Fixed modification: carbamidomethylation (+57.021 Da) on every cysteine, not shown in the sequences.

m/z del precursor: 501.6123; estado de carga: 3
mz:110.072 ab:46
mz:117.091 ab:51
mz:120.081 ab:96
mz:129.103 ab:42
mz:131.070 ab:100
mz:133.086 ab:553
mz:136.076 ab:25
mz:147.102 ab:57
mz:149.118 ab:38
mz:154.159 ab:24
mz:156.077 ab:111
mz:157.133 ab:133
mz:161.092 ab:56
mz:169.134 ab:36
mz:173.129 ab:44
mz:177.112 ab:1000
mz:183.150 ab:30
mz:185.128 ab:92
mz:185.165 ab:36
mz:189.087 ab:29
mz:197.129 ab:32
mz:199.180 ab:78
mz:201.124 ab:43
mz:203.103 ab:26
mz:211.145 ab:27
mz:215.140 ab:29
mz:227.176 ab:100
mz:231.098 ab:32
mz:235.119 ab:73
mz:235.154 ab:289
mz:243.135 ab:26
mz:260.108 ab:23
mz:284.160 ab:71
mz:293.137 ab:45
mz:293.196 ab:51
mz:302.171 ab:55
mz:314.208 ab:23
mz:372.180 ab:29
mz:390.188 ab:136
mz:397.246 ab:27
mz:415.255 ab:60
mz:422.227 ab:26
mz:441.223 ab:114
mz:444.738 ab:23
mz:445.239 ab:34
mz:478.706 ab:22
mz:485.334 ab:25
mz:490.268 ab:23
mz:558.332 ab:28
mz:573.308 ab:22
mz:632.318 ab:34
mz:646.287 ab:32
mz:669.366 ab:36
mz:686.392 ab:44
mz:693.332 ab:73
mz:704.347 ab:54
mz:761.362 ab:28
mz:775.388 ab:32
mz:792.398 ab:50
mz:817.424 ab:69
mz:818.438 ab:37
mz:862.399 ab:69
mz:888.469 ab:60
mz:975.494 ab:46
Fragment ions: 110.072 (imm(H)) | 156.077 (y1) | 161.092 (a2) | 189.087 (b2) | 284.160 (b3-H2O) | 293.137 (y2) | 302.171 (b3) | 372.180 (y6-H2O 2+) | 390.188 (y3) | 397.246 (b4-H2O) | 415.255 (b4) | 632.318 (y5) | 761.362 (y6) | 862.399 (y7) | 975.494 (y8)
Match: TSLLILTELEPHH
P(correct): 0.99
Other candidates: none found
Modified residues: none
Chemical formula: C68H111N17O21
Monoisotopic mass: 1501.8140 Da
Error: +0.7 ppm
Cleavages seen: 10 of 12
Protein match: Sodium- and chloride-dependent GABA transporter 2 (SLC6A13, A5PJX7)
Protein positions: 590-602

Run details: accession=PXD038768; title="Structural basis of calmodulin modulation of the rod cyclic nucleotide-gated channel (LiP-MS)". organism=Bos taurus. Enzyme used for proteolysis: trypsin. The instrument in this experiment was Orbitrap Exploris 480; ions were fragmented by HCD.